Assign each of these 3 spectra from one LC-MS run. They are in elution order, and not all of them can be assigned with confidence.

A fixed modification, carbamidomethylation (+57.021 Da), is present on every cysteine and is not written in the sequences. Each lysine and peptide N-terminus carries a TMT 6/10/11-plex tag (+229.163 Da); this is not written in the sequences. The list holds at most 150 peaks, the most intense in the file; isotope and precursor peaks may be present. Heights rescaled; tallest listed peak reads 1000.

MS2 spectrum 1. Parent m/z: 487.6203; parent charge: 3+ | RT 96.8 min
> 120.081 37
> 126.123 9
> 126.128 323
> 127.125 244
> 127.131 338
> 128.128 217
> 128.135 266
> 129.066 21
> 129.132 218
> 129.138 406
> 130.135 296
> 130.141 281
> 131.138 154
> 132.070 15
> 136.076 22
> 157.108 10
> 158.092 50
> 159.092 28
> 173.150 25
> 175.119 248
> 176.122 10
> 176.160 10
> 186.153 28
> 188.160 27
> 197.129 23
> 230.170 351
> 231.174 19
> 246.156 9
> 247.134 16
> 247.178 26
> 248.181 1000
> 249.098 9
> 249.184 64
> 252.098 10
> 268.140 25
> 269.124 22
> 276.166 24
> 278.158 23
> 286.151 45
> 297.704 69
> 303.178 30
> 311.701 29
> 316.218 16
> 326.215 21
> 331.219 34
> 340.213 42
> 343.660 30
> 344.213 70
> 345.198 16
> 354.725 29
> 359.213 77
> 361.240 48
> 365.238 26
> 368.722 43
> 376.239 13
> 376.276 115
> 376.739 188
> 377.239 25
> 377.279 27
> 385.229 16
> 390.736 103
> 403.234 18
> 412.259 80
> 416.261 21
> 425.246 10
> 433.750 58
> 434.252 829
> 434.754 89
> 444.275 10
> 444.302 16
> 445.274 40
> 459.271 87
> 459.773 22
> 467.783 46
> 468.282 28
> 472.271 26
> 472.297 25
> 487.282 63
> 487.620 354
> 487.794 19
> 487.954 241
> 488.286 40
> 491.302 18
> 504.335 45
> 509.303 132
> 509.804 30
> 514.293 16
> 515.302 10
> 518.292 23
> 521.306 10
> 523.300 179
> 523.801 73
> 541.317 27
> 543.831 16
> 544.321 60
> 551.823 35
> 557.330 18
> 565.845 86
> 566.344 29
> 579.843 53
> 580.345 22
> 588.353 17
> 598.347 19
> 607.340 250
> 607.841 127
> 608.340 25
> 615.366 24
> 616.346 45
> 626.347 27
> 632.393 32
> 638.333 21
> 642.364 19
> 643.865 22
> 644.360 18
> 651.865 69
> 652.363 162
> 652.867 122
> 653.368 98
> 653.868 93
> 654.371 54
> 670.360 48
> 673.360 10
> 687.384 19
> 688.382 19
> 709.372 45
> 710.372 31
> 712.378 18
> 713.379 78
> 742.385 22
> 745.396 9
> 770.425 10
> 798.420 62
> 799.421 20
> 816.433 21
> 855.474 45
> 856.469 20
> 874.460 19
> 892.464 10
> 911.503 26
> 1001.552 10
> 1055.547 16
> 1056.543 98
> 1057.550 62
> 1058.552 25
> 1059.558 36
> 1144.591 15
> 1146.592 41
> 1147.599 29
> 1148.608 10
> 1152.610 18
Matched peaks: 175.119: y1, 303.178: y2, 416.261: y3, 616.346: y5, 551.823: y7^2, 359.213: b1, 523.300: b5^2, 579.843: b6^2, 643.865: b7^2, 157.108: y1-H2O, 158.092: y1-NH3, 286.151: y2-NH3, 514.293: b5-H2O^2, 331.219: a1, 487.620: p^3, 230.170: intact tag, 126.123: reporter ion, 126.128: reporter ion, 127.125: reporter ion, 127.131: reporter ion, 128.128: reporter ion, 128.135: reporter ion, 129.132: reporter ion, 129.138: reporter ion, 130.135: reporter ion, 130.141: reporter ion, 131.138: reporter ion, 176.122: y1+i, 231.174: intact tag+i, 487.954: p^3+i, 488.286: p^3+2i, 523.801: b5^2+i, 580.345: b6^2+i
First choice: EKEEAIQR
Posterior probability: 0.55
Alternative assignments: something else, probability 0.45

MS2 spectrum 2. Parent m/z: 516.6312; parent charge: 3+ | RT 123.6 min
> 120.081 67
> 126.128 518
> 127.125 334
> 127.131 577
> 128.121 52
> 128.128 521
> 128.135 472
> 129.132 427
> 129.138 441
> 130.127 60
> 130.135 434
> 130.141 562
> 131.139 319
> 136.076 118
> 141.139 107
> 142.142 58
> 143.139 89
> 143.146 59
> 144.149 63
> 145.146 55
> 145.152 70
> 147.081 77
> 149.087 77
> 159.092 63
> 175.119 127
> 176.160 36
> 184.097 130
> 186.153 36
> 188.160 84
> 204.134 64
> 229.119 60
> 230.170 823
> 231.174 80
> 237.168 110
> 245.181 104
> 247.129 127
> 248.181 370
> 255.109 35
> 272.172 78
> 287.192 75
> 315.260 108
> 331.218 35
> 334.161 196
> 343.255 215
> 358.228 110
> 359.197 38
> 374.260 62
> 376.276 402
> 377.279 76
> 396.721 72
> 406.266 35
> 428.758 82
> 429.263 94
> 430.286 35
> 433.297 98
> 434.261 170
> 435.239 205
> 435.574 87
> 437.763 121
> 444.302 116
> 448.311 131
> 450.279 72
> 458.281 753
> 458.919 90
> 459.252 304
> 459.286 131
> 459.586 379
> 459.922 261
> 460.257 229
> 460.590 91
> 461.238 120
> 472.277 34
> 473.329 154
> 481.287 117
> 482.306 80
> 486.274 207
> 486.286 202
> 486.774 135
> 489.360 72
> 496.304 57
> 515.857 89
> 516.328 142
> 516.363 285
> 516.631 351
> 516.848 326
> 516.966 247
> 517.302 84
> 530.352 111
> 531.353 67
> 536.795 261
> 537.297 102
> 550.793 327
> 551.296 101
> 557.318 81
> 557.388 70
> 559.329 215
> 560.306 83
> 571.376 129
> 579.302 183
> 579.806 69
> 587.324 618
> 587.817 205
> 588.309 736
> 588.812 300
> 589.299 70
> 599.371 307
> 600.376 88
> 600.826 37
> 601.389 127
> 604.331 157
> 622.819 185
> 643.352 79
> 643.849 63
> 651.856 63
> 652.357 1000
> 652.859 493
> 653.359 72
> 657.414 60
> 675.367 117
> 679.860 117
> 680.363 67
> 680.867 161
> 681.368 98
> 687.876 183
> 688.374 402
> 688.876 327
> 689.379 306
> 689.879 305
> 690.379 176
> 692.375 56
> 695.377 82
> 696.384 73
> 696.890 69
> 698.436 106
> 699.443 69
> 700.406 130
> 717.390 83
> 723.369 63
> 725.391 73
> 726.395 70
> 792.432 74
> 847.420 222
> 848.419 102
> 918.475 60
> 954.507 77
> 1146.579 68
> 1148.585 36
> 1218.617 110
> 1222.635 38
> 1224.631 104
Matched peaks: none made
First choice: no reliable match

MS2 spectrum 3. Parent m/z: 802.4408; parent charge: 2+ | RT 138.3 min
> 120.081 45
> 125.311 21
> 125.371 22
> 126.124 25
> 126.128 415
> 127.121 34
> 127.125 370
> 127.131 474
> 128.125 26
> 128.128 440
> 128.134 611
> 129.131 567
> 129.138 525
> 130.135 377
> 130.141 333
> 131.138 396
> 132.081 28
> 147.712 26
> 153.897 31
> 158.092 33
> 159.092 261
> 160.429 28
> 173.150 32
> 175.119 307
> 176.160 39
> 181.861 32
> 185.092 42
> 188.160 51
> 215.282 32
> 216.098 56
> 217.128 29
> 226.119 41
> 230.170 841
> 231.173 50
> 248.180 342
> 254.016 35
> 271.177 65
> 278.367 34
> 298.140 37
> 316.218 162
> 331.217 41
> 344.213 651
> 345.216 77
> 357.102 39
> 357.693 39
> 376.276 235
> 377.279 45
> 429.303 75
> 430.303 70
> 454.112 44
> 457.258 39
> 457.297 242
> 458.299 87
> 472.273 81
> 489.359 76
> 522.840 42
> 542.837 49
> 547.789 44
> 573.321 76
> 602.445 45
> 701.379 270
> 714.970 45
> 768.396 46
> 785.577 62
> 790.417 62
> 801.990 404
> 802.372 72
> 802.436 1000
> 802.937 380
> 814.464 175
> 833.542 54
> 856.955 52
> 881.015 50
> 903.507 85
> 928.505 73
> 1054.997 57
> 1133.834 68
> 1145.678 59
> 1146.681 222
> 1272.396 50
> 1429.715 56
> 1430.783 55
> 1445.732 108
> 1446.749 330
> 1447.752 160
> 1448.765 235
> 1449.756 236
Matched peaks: 175.119: y1, 790.417: y6, 903.507: y7, 344.213: b1, 472.273: b2, 573.321: b3, 701.379: b4, 814.464: b5, 928.505: b6, 158.092: y1-NH3, 271.177: y2-NH3, 457.258: y3-NH3, 316.218: a1, 159.092: Imm-W, 230.170: intact tag, 126.124: reporter ion, 126.128: reporter ion, 127.121: reporter ion, 127.125: reporter ion, 127.131: reporter ion, 128.125: reporter ion, 128.128: reporter ion, 128.134: reporter ion, 129.131: reporter ion, 129.138: reporter ion, 130.135: reporter ion, 130.141: reporter ion, 131.138: reporter ion, 231.173: intact tag+i, 345.216: b1+i
First choice: NQTQLNTTWLR
Posterior probability: 0.90
Alternative assignments: nothing close
Molecular formula: C67[13C]4H115N20[15N]O21
From protein: Pseudouridylate synthase 7 homolog (PUS7, Q96PZ0)
Location: 651-661
Organism: Homo sapiens
Order not fixed by the main ion series: T7-L10

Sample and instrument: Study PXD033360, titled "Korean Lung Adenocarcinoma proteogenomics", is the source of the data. This sample is of Homo sapiens origin. Sample conditions: material: lung tissue; clinical group: never-smoker lung adenocarcinoma without EGFR or ALK alteration; extract: tryptic peptides, high-pH reversed-phase fraction, global proteome; fraction: 22. The peptides result from digestion with trypsin. Precursors were fragmented using HCD; instrument: Q Exactive.